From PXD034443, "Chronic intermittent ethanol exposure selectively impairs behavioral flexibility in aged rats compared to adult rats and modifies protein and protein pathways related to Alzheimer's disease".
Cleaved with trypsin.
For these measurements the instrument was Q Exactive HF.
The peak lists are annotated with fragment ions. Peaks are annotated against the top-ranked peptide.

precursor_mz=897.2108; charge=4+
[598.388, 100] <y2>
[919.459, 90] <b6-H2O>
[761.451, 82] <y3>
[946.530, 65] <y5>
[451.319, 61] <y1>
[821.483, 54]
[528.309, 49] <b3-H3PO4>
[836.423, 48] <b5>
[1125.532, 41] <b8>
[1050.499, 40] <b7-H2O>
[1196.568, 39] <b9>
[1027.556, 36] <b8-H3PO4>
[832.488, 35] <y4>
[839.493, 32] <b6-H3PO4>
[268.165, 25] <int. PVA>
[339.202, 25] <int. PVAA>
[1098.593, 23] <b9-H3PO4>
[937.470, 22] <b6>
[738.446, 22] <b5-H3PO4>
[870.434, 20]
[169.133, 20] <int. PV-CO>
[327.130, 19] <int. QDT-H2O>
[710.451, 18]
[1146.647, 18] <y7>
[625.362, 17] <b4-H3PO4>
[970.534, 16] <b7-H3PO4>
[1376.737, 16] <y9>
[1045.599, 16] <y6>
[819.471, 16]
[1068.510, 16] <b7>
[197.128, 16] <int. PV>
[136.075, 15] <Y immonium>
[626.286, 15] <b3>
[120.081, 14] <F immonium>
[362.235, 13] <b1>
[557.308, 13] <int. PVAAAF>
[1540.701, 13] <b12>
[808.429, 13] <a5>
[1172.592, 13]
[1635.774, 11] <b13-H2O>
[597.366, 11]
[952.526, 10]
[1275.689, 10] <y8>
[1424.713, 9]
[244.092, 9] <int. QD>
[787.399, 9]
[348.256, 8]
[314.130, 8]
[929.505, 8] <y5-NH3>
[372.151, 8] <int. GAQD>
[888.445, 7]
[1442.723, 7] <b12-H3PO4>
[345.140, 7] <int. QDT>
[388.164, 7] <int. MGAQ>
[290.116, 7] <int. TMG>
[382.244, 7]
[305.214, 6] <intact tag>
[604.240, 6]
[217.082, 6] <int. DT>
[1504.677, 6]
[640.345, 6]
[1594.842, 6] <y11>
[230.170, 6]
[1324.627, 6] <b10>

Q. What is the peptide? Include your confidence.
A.
1) [TMTpro]-GPS[Phospho]PLTMGAQDTLPVAAAFTETVNAYFK[TMTpro] [99%]

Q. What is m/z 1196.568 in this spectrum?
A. What appears at m/z 1196.568 is b9, namely the first 9 residues (GPSPLTMGA), charge 1+.

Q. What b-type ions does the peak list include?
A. b1, b3, b5, b6, b7, b8, b9, b10 and b12.

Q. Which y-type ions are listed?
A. y1, y2, y3, y4, y5, y6, y7, y8, y9 and y11.